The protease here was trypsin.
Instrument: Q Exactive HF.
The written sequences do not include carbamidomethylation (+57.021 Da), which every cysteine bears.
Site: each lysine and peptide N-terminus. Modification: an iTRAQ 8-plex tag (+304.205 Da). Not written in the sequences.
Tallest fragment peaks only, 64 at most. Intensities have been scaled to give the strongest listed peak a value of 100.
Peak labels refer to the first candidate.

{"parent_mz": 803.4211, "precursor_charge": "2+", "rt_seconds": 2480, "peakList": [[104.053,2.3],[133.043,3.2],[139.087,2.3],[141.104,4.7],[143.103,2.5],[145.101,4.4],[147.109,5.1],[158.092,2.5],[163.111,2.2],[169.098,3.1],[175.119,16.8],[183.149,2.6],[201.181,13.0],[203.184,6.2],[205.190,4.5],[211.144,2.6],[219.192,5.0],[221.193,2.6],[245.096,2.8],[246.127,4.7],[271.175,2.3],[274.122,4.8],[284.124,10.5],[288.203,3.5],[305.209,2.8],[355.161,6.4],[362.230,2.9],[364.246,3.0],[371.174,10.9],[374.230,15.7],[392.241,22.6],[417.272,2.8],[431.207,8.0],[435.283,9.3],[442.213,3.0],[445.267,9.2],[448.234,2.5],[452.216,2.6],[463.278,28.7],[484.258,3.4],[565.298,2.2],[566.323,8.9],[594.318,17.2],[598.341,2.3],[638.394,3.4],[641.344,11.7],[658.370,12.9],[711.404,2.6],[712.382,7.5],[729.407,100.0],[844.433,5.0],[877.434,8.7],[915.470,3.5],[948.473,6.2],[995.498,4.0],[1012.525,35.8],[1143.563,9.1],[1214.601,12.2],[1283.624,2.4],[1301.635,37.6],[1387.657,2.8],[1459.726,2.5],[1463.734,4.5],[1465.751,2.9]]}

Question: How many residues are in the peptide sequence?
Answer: 12 amino acid residues.

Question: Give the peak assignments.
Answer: 729.41 = y6, 1012.53 = y9, 463.28 = b2, 392.24 = b1, 594.32 = b3, 175.12 = y1, 658.37 = y5, 1214.60 = y11, 641.34 = y5-NH3, 371.17 = internal-PLC, 284.12 = internal-PAD, 435.28 = a2, 445.27 = b2-H2O, 1143.56 = y10, 566.32 = a3, 877.43 = b6, 431.21 = y3-NH3, 712.38 = y6-NH3, 355.16 = internal-PADA, 948.47 = b7, 844.43 = y7, 274.12 = internal-LC, 246.13 = internal-LC-CO, 995.50 = y9-NH3, 288.20 = y2, 915.47 = y8, 484.26 = internal-PLCL, 133.04 = imm. C(cam), 169.10 = internal-PA, 364.25 = a1, 442.21 = internal-APLC, 211.14 = internal-PL, 183.15 = internal-PL-CO, 452.22 = internal-PADAP, 158.09 = y1-NH3, 448.23 = y3, 271.18 = y2-NH3, 104.05 = imm. M, 565.30 = internal-PADAPL

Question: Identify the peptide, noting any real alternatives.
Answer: SAMPADAPLCLR, probability 99%

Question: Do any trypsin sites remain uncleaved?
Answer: No, none.

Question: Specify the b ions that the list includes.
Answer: b1, b2, b3, b6 and b7.